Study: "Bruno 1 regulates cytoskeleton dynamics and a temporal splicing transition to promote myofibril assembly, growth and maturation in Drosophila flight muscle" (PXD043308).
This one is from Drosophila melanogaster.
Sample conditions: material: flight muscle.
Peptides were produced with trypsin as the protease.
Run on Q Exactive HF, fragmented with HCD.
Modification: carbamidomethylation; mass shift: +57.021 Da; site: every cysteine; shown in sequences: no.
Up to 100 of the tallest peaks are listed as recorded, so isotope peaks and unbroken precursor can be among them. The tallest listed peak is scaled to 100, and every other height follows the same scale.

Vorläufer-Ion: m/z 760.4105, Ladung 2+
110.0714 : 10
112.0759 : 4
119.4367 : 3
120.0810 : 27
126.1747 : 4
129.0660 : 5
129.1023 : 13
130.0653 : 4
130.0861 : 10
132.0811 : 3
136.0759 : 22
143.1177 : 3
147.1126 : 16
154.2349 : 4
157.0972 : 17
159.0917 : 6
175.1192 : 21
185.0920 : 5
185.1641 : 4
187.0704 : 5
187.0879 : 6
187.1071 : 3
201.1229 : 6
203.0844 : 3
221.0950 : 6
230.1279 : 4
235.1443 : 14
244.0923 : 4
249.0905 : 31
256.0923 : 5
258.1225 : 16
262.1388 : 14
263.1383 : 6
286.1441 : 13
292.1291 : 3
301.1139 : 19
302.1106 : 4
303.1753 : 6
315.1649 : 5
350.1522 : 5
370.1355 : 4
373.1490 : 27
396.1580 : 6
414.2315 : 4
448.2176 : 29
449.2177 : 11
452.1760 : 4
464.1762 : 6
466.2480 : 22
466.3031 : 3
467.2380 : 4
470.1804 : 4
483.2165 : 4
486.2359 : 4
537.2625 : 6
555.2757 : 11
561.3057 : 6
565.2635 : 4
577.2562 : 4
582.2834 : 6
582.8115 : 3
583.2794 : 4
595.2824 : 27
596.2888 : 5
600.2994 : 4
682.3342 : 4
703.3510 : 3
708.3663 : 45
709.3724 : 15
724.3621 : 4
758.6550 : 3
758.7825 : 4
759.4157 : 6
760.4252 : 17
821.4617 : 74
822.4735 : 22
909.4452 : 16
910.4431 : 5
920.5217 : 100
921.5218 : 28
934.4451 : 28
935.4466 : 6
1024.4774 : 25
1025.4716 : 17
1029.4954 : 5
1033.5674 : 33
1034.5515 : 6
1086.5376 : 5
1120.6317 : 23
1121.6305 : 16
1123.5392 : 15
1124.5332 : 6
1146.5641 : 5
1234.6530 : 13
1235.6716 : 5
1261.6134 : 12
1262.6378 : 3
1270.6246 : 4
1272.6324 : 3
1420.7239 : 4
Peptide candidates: {"VGENSLVILEYQR": "99%"}
Formula: C67H110N18O22
Monoisotopic mass: 1518.8042 Da
Precursor error: +1.5 ppm
Cleavages seen: 11 of 12
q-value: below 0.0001
Protein match: Beta galactosidase, isoform A (Gal, Q9VMJ5)
Residues: 629-641
Species: Drosophila melanogaster
Precursor neutral mass: 1518.806 Da
Order not shown by the fragments: S5-L6
Fragment matches:
| m/z | ion |
|---|---|
| 175.1192 | y1 |
| 303.1753 | y2 |
| 466.2480 | y3 |
| 595.2824 | y4 |
| 708.3663 | y5 |
| 821.4617 | y6 |
| 920.5217 | y7 |
| 1120.6317 | y9 |
| 1420.7239 | y12 |
| 157.0972 | b2 |
| 286.1441 | b3 |
| 600.2994 | b6 |
| 470.1804 | b5-NH3 |
| 582.2834 | b6-H2O |
| 583.2794 | b6-NH3 |
| 682.3342 | b7-NH3 |
| 129.1023 | a2 |
| 301.1139 | int GEN |
| 315.1649 | int NSL |
| 414.2315 | int NSLV |
| 136.0759 | immonium Y |
| 596.2888 | y4 M+1 |
| 709.3724 | y5 M+1 |
| 921.5218 | y7 M+1 |
| 1121.6305 | y9 M+1 |
Likely interfering peptide: M(+15.99)TFVDGQYIWDK, charge 2, m/z 759.85; its peaks: y1 147.1126, b2 249.0905, y2 262.1388, b3 396.1580, y3 448.2176, y4 561.3057, y5 724.3621, y7 909.4452, y8 1024.4774, y9 1123.5392